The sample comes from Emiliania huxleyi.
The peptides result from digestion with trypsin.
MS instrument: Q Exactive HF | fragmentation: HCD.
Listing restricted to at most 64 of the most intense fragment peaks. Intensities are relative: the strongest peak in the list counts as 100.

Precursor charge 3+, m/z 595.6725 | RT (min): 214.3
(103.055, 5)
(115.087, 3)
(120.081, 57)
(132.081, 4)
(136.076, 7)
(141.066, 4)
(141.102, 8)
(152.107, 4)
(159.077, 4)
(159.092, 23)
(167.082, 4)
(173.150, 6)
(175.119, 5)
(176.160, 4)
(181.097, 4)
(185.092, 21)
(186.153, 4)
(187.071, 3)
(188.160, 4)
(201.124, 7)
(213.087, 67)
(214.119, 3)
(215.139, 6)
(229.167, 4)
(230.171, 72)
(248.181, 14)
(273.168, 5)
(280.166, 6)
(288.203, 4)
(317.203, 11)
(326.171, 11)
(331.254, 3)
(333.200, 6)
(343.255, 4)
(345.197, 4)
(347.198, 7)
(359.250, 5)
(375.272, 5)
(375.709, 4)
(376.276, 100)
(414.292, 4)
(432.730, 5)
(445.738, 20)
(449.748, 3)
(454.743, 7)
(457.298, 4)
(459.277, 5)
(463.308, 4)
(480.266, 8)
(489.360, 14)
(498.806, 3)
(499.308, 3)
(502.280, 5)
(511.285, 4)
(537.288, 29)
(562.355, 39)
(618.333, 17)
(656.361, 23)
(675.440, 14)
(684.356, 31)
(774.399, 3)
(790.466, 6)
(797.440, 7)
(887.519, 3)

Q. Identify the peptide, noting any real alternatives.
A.
#1 [TMT6plex]-SYGFLTPDLWK[TMT6plex] (99%)

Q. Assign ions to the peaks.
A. 376.276: y1 | 562.355: y2 | 675.440: y3 | 790.466: y4 | 887.519: y5 | 317.203: b1 | 480.266: b2 | 537.288: b3 | 684.356: b4 | 797.440: b5 | 359.250: y1-NH3 | 273.168: y2-NH3^2 | 656.361: a4 | 185.092: int. PD-CO | 213.087: int. PD | 215.139: int. LT | 326.171: int. PDL | 120.081: imm(F) | 136.076: imm(Y) | 159.092: imm(W) | 230.171: intact tag